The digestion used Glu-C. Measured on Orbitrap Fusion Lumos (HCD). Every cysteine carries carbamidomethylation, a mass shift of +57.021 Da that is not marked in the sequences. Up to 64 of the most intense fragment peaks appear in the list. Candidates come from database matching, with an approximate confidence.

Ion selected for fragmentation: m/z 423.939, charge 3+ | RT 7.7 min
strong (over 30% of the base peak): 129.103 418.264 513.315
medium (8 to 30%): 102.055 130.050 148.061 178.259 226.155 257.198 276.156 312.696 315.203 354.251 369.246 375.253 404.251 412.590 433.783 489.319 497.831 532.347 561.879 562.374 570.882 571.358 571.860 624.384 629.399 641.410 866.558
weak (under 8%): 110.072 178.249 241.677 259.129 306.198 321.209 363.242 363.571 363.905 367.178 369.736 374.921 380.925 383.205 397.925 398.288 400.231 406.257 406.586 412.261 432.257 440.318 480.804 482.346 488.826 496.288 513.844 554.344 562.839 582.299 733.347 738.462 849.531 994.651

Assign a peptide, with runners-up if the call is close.
* KDRLKPKKKE: 99%

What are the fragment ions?
y1 148.061 | y2 276.156 | y3 404.251 | y4 532.347 | y5 629.399 | y5++ 315.203 | y8++ 513.844 | y9++ 571.358 | b3 400.231 | b4 513.315 | b5 641.410 | b5++ 321.209 | b6 738.462 | b6++ 369.736 | b7 866.558 | b7++ 433.783 | b8 994.651 | b8++ 497.831 | b9++ 561.879 | y1-H2O 130.050 | y2-NH3 259.129 | y5-H2O++ 306.198 | y9-NH3++ 562.839 | b3-NH3 383.205 | b4-NH3 496.288 | b5-NH3 624.384 | b5-NH3++ 312.696 | b7-NH3 849.531 | b8-H2O++ 488.826 | b8-NH3++ 489.319 | parent-NH3+++ 418.264 | int(KP) 226.155 | int(KK) 257.198 | int(KPK) 354.251 | int(RLK) 398.288 | int(KPKK) 482.346 | imm(E) 102.055 | y9++ 13C 571.860

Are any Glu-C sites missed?
None.